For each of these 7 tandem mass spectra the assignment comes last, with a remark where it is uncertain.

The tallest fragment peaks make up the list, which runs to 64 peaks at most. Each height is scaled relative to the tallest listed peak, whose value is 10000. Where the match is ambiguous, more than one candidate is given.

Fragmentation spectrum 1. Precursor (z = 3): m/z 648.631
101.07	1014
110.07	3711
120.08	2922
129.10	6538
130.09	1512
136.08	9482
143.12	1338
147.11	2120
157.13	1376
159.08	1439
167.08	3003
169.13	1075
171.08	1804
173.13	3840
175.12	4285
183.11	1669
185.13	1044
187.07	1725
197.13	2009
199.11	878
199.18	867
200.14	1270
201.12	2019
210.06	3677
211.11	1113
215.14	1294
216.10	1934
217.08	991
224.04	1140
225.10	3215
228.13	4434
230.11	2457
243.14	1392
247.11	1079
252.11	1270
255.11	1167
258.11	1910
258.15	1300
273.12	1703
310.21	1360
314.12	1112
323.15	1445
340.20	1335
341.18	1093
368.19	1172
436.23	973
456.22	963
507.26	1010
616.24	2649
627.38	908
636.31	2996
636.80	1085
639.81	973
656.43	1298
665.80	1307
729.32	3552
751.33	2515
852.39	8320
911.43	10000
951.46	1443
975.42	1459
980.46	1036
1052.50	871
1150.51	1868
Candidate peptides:
* SHFDEIYTVTDENAFR - 0.99
PTMs: none
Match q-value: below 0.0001
Taxon: Bacillus subtilis
Peak assignments:
101.07	1014 [unassigned]
110.07	3711 [Imm-H]
120.08	2922 [Imm-F]
129.10	6538 [unassigned]
130.09	1512 [unassigned]
136.08	9482 [Imm-Y]
143.12	1338 [unassigned]
147.11	2120 [unassigned]
157.13	1376 [unassigned]
159.08	1439 [unassigned]
167.08	3003 [unassigned]
169.13	1075 [unassigned]
171.08	1804 [unassigned]
173.13	3840 [unassigned]
175.12	4285 [y1]
183.11	1669 [unassigned]
185.13	1044 [unassigned]
187.07	1725 [unassigned]
197.13	2009 [unassigned]
199.11	878 [unassigned]
199.18	867 [unassigned]
200.14	1270 [unassigned]
201.12	2019 [unassigned]
210.06	3677 [unassigned]
211.11	1113 [unassigned]
215.14	1294 [unassigned]
216.10	1934 [unassigned]
217.08	991 [unassigned]
224.04	1140 [unassigned]
225.10	3215 [b2]
228.13	4434 [unassigned]
230.11	2457 [unassigned]
243.14	1392 [unassigned]
247.11	1079 [unassigned]
252.11	1270 [unassigned]
255.11	1167 [unassigned]
258.11	1910 [unassigned]
258.15	1300 [unassigned]
273.12	1703 [unassigned]
310.21	1360 [unassigned]
314.12	1112 [unassigned]
323.15	1445 [unassigned]
340.20	1335 [unassigned]
341.18	1093 [unassigned]
368.19	1172 [unassigned]
436.23	973 [unassigned]
456.22	963 [unassigned]
507.26	1010 [y4]
616.24	2649 [b5]
627.38	908 [unassigned]
636.31	2996 [y5]
636.80	1085 [unassigned]
639.81	973 [unassigned]
656.43	1298 [unassigned]
665.80	1307 [unassigned]
729.32	3552 [b6]
751.33	2515 [y6]
852.39	8320 [y7]
911.43	10000 [unassigned]
951.46	1443 [y8]
975.42	1459 [b8-H2O]
980.46	1036 [unassigned]
1052.50	871 [y9]
1150.51	1868 [unassigned]

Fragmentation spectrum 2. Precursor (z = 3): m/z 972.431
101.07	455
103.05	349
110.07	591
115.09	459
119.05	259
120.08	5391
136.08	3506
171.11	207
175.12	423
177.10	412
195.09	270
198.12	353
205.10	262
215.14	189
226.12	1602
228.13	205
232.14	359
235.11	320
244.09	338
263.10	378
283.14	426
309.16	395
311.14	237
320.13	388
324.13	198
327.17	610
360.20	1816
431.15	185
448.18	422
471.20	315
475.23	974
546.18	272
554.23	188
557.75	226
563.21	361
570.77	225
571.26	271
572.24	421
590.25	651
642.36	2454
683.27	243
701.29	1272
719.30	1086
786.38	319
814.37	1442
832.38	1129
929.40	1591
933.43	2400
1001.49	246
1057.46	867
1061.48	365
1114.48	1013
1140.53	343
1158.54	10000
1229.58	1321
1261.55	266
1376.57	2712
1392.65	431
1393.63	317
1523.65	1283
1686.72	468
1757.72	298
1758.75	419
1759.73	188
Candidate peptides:
* HGEFTELDQGFDFYAPQTLEDDQGR - 0.99
PTMs: none
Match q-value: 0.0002
Taxon: Bacillus subtilis
Peak assignments:
101.07	455 [Imm-Q]
103.05	349 [unassigned]
110.07	591 [Imm-H]
115.09	459 [unassigned]
119.05	259 [unassigned]
120.08	5391 [Imm-F]
136.08	3506 [Imm-Y]
171.11	207 [unassigned]
175.12	423 [y1]
177.10	412 [internal-GF-CO]
195.09	270 [b2]
198.12	353 [internal-PQ-CO]
205.10	262 [internal-GF]
215.14	189 [internal-TL]
226.12	1602 [internal-PQ]
228.13	205 [unassigned]
232.14	359 [y2]
235.11	320 [internal-YA]
244.09	338 [internal-DQ]
263.10	378 [internal-FD]
283.14	426 [internal-FY-CO]
309.16	395 [internal-PQT-H2O]
311.14	237 [internal-FY]
320.13	388 [internal-GFD]
324.13	198 [b3]
327.17	610 [internal-PQT]
360.20	1816 [y3]
431.15	185 [unassigned]
448.18	422 [internal-DQGF]
471.20	315 [b4]
475.23	974 [y4]
546.18	272 [unassigned]
554.23	188 [b5-H2O]
557.75	226 [b10++]
563.21	361 [unassigned]
570.77	225 [y10-H2O++]
571.26	271 [y10-NH3++]
572.24	421 [b5]
590.25	651 [y5]
642.36	2454 [unassigned]
683.27	243 [b6-H2O]
701.29	1272 [b6]
719.30	1086 [y6]
786.38	319 [unassigned]
814.37	1442 [b7]
832.38	1129 [y7]
929.40	1591 [b8]
933.43	2400 [y8]
1001.49	246 [unassigned]
1057.46	867 [b9]
1061.48	365 [y9]
1114.48	1013 [b10]
1140.53	343 [y10-H2O]
1158.54	10000 [y10]
1229.58	1321 [y11]
1261.55	266 [b11]
1376.57	2712 [b12]
1392.65	431 [y12]
1393.63	317 [unassigned]
1523.65	1283 [b13]
1686.72	468 [b14]
1757.72	298 [b15]
1758.75	419 [unassigned]
1759.73	188 [unassigned]

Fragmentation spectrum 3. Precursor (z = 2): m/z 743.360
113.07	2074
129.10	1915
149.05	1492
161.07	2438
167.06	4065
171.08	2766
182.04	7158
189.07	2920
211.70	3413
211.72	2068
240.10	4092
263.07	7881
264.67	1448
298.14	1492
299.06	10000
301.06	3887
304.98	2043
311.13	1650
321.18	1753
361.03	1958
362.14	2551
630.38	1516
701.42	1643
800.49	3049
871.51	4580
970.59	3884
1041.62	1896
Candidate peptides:
* DM(ox)VDTVEFLVSSK - 0.90
PTMs: oxidation on M2
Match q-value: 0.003
Taxon: Bacillus subtilis
Peak assignments:
113.07	2074 [unassigned]
129.10	1915 [y1-H2O]
149.05	1492 [unassigned]
161.07	2438 [unassigned]
167.06	4065 [unassigned]
171.08	2766 [unassigned]
182.04	7158 [unassigned]
189.07	2920 [unassigned]
211.70	3413 [unassigned]
211.72	2068 [unassigned]
240.10	4092 [unassigned]
263.07	7881 [b2]
264.67	1448 [unassigned]
298.14	1492 [b3-CH4SO]
299.06	10000 [unassigned]
301.06	3887 [unassigned]
304.98	2043 [unassigned]
311.13	1650 [unassigned]
321.18	1753 [y3]
361.03	1958 [unassigned]
362.14	2551 [b3]
630.38	1516 [unassigned]
701.42	1643 [unassigned]
800.49	3049 [unassigned]
871.51	4580 [unassigned]
970.59	3884 [unassigned]
1041.62	1896 [unassigned]

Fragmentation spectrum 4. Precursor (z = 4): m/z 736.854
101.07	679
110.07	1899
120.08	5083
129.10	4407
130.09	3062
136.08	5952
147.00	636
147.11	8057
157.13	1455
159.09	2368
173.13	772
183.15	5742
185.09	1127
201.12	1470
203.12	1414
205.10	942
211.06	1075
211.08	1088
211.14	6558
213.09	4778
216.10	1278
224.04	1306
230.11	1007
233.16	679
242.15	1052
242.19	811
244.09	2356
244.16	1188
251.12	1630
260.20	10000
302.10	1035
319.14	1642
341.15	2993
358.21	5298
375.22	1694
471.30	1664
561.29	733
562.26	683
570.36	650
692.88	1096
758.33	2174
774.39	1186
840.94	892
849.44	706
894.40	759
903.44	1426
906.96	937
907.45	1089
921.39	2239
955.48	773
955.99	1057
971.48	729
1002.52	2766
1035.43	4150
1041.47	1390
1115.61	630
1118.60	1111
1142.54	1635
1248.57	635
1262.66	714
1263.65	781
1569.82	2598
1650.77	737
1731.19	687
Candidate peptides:
* FMLHGGDYNPDQWLDRPDILADDIK - 0.90
PTMs: none
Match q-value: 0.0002
Peak assignments:
101.07	679 [Imm-Q]
110.07	1899 [Imm-H]
120.08	5083 [Imm-F]
129.10	4407 [y1-H2O]
130.09	3062 [y1-NH3]
136.08	5952 [Imm-Y]
147.00	636 [unassigned]
147.11	8057 [y1]
157.13	1455 [unassigned]
159.09	2368 [Imm-W]
173.13	772 [unassigned]
183.15	5742 [unassigned]
185.09	1127 [internal-PD-CO]
201.12	1470 [unassigned]
203.12	1414 [unassigned]
205.10	942 [unassigned]
211.06	1075 [unassigned]
211.08	1088 [unassigned]
211.14	6558 [unassigned]
213.09	4778 [internal-PD]
216.10	1278 [internal-DQ-CO]
224.04	1306 [unassigned]
230.11	1007 [unassigned]
233.16	679 [unassigned]
242.15	1052 [unassigned]
242.19	811 [y2-H2O]
244.09	2356 [internal-DQ]
244.16	1188 [unassigned]
251.12	1630 [a2]
260.20	10000 [y2]
302.10	1035 [internal-ADD]
319.14	1642 [unassigned]
341.15	2993 [internal-PDQ]
358.21	5298 [unassigned]
375.22	1694 [y3]
471.30	1664 [unassigned]
561.29	733 [y5]
562.26	683 [unassigned]
570.36	650 [unassigned]
692.88	1096 [unassigned]
758.33	2174 [b7]
774.39	1186 [unassigned]
840.94	892 [y14-NH3++]
849.44	706 [y14++]
894.40	759 [unassigned]
903.44	1426 [unassigned]
906.96	937 [y15++]
907.45	1089 [unassigned]
921.39	2239 [b8]
955.48	773 [y16++]
955.99	1057 [y16++ 13C]
971.48	729 [unassigned]
1002.52	2766 [unassigned]
1035.43	4150 [b9]
1041.47	1390 [unassigned]
1115.61	630 [unassigned]
1118.60	1111 [unassigned]
1142.54	1635 [y19-H2O++]
1248.57	635 [unassigned]
1262.66	714 [unassigned]
1263.65	781 [unassigned]
1569.82	2598 [y13]
1650.77	737 [unassigned]
1731.19	687 [unassigned]

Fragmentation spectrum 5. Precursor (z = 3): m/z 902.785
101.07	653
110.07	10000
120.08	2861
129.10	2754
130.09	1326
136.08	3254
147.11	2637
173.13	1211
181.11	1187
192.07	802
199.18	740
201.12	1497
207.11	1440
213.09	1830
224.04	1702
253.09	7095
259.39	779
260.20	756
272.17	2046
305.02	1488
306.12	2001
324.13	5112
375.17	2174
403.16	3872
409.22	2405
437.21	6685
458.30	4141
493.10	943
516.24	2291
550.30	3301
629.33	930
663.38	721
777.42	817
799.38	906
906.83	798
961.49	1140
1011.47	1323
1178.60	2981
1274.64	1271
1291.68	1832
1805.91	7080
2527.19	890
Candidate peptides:
* HDAIILNFANPDMVGHSGMVEPTIK - 0.90
PTMs: none
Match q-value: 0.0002
Taxon: Bacillus subtilis
Peak assignments:
101.07	653 [unassigned]
110.07	10000 [Imm-H]
120.08	2861 [Imm-F]
129.10	2754 [y1-H2O]
130.09	1326 [y1-NH3]
136.08	3254 [unassigned]
147.11	2637 [y1]
173.13	1211 [unassigned]
181.11	1187 [unassigned]
192.07	802 [unassigned]
199.18	740 [unassigned]
201.12	1497 [unassigned]
207.11	1440 [unassigned]
213.09	1830 [internal-PD]
224.04	1702 [unassigned]
253.09	7095 [b2]
259.39	779 [unassigned]
260.20	756 [y2]
272.17	2046 [unassigned]
305.02	1488 [unassigned]
306.12	2001 [b3-H2O]
324.13	5112 [b3]
375.17	2174 [unassigned]
403.16	3872 [internal-DMVG]
409.22	2405 [a4]
437.21	6685 [b4]
458.30	4141 [y4]
493.10	943 [unassigned]
516.24	2291 [unassigned]
550.30	3301 [b5]
629.33	930 [unassigned]
663.38	721 [b6]
777.42	817 [b7]
799.38	906 [y15++]
906.83	798 [unassigned]
961.49	1140 [unassigned]
1011.47	1323 [unassigned]
1178.60	2981 [unassigned]
1274.64	1271 [unassigned]
1291.68	1832 [unassigned]
1805.91	7080 [unassigned]
2527.19	890 [unassigned]

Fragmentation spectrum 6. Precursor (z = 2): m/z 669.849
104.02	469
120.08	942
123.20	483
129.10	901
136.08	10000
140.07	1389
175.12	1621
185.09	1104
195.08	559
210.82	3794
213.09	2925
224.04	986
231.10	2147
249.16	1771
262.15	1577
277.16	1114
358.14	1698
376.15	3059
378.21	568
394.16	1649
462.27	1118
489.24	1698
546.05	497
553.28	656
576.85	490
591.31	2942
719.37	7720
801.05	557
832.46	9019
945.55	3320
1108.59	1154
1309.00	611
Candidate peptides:
* ETYLLQETVSR - 0.99
PTMs: none
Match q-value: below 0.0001
Taxon: Bacillus subtilis
Peak assignments:
104.02	469 [unassigned]
120.08	942 [unassigned]
123.20	483 [unassigned]
129.10	901 [unassigned]
136.08	10000 [Imm-Y]
140.07	1389 [unassigned]
175.12	1621 [y1]
185.09	1104 [unassigned]
195.08	559 [unassigned]
210.82	3794 [unassigned]
213.09	2925 [b2-H2O]
224.04	986 [unassigned]
231.10	2147 [b2]
249.16	1771 [internal-YL-CO]
262.15	1577 [y2]
277.16	1114 [internal-YL]
358.14	1698 [unassigned]
376.15	3059 [b3-H2O]
378.21	568 [internal-TYL]
394.16	1649 [b3]
462.27	1118 [y4]
489.24	1698 [b4-H2O]
546.05	497 [unassigned]
553.28	656 [unassigned]
576.85	490 [unassigned]
591.31	2942 [y5]
719.37	7720 [y6]
801.05	557 [unassigned]
832.46	9019 [y7]
945.55	3320 [y8]
1108.59	1154 [y9]
1309.00	611 [unassigned]

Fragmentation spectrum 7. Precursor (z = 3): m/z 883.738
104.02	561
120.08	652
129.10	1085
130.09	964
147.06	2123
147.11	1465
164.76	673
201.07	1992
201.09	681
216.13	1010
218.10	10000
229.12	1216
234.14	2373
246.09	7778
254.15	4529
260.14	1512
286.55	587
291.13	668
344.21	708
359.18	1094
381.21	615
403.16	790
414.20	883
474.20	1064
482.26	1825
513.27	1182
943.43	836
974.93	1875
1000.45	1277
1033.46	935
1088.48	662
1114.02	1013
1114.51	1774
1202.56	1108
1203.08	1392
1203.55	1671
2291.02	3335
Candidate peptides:
* AC[+71.0371]IDLNAVEYNRPM[+15.9949]EETMTFSK - 0.60
* AC[+71.0371]IDLNAVEYNRPMEETM[+15.9949]TFSK - 0.30
Localization is not certain.
Taxon: Bacillus subtilis
Peak assignments, taking the likeliest candidate:
104.02	561 [unassigned]
120.08	652 [Imm-F]
129.10	1085 [y1-H2O]
130.09	964 [y1-NH3]
147.06	2123 [unassigned]
147.11	1465 [y1]
164.76	673 [unassigned]
201.07	1992 [unassigned]
201.09	681 [unassigned]
216.13	1010 [y2-H2O]
218.10	10000 [a2]
229.12	1216 [internal-ID]
234.14	2373 [y2]
246.09	7778 [b2]
254.15	4529 [unassigned]
260.14	1512 [unassigned]
286.55	587 [unassigned]
291.13	668 [unassigned]
344.21	708 [unassigned]
359.18	1094 [b3]
381.21	615 [y3]
403.16	790 [unassigned]
414.20	883 [internal-DLNA]
474.20	1064 [b4]
482.26	1825 [y4]
513.27	1182 [unassigned]
943.43	836 [unassigned]
974.93	1875 [unassigned]
1000.45	1277 [unassigned]
1033.46	935 [unassigned]
1088.48	662 [unassigned]
1114.02	1013 [unassigned]
1114.51	1774 [unassigned]
1202.56	1108 [y20++]
1203.08	1392 [unassigned]
1203.55	1671 [unassigned]
2291.02	3335 [y19]

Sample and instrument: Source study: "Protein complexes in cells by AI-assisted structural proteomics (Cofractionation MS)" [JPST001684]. In terms of species, the sample is from Bacillus subtilis subsp. subtilis str. 168. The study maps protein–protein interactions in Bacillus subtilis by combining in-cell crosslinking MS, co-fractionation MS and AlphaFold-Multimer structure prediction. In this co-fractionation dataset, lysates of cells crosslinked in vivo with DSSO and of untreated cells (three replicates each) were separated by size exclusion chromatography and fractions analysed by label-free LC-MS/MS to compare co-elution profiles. Proteolysis: trypsin. Which instrument? Q Exactive.